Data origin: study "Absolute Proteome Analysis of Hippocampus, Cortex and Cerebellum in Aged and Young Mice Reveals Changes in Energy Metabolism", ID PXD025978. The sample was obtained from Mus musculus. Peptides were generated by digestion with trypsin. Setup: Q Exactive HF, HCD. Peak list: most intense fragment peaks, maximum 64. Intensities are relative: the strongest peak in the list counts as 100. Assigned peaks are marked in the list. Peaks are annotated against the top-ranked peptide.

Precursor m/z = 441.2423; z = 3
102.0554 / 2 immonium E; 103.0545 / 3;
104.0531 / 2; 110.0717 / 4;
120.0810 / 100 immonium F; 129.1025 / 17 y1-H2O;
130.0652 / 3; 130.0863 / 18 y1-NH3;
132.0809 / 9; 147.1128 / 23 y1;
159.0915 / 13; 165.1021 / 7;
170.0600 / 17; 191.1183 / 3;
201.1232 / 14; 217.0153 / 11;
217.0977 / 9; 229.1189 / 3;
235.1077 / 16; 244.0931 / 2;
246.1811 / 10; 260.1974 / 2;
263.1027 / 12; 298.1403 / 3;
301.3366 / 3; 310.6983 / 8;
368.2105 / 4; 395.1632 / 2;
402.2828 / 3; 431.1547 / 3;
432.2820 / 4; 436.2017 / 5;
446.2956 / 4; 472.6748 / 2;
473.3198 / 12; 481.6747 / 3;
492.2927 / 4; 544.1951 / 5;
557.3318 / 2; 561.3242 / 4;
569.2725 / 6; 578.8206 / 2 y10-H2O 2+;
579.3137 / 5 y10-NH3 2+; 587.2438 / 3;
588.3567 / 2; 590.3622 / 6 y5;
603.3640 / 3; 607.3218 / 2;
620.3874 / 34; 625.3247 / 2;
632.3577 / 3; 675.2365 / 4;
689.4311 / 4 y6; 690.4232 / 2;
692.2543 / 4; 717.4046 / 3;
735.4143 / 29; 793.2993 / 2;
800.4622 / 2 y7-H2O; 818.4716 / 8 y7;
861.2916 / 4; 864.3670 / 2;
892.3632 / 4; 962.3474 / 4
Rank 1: FQDIEVSRISK
Confidence in the match: 80%
Measured neutral mass: 1320.705 Da